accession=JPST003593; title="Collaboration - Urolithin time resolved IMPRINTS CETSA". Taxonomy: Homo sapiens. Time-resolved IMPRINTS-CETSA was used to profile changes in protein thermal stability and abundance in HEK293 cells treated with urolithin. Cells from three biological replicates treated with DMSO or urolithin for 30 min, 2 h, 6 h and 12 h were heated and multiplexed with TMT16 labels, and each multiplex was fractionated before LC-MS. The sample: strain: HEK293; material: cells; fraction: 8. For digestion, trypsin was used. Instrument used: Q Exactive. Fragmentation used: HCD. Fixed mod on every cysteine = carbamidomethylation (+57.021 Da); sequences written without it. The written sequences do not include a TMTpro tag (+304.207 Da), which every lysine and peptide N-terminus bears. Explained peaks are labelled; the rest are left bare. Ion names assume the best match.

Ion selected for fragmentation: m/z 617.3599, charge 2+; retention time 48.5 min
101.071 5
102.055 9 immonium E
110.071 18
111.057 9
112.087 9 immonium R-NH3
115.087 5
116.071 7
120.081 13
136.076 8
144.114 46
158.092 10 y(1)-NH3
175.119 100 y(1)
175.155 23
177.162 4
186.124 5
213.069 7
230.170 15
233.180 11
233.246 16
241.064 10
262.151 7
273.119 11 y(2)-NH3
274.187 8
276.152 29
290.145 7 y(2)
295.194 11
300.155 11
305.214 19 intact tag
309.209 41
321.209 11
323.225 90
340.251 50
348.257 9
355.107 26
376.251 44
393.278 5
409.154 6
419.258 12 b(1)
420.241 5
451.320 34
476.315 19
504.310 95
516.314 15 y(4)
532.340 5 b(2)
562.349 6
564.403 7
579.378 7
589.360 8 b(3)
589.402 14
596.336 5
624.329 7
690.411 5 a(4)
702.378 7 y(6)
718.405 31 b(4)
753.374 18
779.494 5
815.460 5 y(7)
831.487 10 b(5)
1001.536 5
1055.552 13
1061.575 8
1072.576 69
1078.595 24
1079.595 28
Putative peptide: NLGELIDR
Certainty: 0.99
Close rivals: none
Mods: only the fixed ones; Formula: C47[13C]7H93N13[15N]2O17; Explained intensity: 22%; Bonds covered: 7 of 7; Stretches of unproven order: none